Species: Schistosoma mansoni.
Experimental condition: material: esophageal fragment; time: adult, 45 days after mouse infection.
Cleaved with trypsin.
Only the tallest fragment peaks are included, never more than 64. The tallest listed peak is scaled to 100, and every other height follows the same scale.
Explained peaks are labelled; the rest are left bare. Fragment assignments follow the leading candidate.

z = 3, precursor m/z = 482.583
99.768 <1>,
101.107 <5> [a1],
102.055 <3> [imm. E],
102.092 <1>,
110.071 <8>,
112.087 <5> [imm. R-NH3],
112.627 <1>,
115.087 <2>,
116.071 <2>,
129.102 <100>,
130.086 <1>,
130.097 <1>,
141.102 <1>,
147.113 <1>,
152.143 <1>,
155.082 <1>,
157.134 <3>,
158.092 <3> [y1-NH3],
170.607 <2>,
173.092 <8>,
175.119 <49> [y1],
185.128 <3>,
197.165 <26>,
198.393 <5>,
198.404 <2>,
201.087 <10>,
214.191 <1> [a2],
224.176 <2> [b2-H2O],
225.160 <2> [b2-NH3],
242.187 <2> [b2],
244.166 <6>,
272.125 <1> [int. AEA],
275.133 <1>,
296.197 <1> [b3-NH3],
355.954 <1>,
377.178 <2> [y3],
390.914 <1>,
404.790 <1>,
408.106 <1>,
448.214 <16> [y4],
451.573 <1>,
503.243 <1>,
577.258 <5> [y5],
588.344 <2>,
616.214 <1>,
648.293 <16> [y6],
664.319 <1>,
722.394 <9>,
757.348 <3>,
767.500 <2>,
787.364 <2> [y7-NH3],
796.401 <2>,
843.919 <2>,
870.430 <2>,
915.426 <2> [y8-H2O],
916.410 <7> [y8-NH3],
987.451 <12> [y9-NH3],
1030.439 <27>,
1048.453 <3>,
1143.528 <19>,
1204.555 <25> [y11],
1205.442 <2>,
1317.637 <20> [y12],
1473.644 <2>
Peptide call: KIAEAERAEASDR
P(correct): 0.99
Mods: none
Elemental formula: C58H100N20O23
Explained intensity: 40%
Cleavages seen: 7 of 12
Stretches of unproven order: A3-R7, S11-D12